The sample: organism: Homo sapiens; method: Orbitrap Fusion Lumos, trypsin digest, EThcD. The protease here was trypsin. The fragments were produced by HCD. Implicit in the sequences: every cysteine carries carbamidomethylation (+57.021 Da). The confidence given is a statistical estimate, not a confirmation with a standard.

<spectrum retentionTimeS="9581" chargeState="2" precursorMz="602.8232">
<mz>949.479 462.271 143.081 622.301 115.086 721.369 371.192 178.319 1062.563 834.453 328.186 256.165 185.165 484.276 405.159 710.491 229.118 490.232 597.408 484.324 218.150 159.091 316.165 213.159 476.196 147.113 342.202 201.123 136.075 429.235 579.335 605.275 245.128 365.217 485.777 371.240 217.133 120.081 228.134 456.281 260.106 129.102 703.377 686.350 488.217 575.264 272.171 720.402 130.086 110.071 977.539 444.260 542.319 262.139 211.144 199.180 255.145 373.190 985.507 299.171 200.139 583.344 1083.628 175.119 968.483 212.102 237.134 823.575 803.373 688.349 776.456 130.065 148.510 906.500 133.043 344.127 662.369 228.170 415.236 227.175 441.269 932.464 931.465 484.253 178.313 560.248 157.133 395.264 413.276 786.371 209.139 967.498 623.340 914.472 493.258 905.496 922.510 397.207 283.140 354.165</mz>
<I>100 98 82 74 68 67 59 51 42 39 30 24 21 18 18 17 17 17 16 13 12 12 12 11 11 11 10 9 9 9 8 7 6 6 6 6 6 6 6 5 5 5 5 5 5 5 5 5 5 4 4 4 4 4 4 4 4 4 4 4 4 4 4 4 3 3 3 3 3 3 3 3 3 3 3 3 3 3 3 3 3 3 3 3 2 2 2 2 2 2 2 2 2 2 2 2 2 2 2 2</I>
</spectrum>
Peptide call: [Carbamyl]-VIDLVCPFAK
Conf.: high
Alternative assignments: none close
Chemical formula: C55H89N13O15S | Calculated monoisotopic mass: 1203.6322 Da | Precursor mass error: -0.3 ppm | Matched intensity: 74% | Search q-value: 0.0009 | Measured neutral mass: 1203.632 Da | Order not fixed by the main ion series: none
Fragment annotation: [(949.479, "y8"), (462.271, "y4"), (143.081, "b1"), (622.301, "y5"), (115.086, "a1"), (721.369, "y6"), (371.192, "b3"), (1062.563, "y9"), (834.453, "y7"), (328.186, "int. DLV"), (256.165, "b2"), (185.165, "int. LV-CO"), (484.276, "b4"), (405.159, "int. CPF"), (229.118, "int. ID"), (218.150, "y2"), (316.165, "int. PFA"), (213.159, "int. LV"), (476.196, "int. CPFA"), (147.113, "y1"), (342.202, "int. IDL"), (201.123, "y2-NH3"), (605.275, "y5-NH3"), (245.128, "int. PF"), (365.217, "y3"), (217.133, "int. PF-CO"), (120.081, "F immonium"), (456.281, "a4"), (260.106, "int. VC"), (129.102, "y1-H2O"), (488.217, "int. DLVC"), (130.086, "y1-NH3"), (444.260, "y4-H2O"), (373.190, "int. LVC"), (200.139, "y2-H2O"), (583.344, "b5"), (133.043, "C(cam) immonium"), (228.170, "a2"), (441.269, "int. IDLV"), (932.464, "y8-H2O iso1"), (931.465, "y8-H2O")]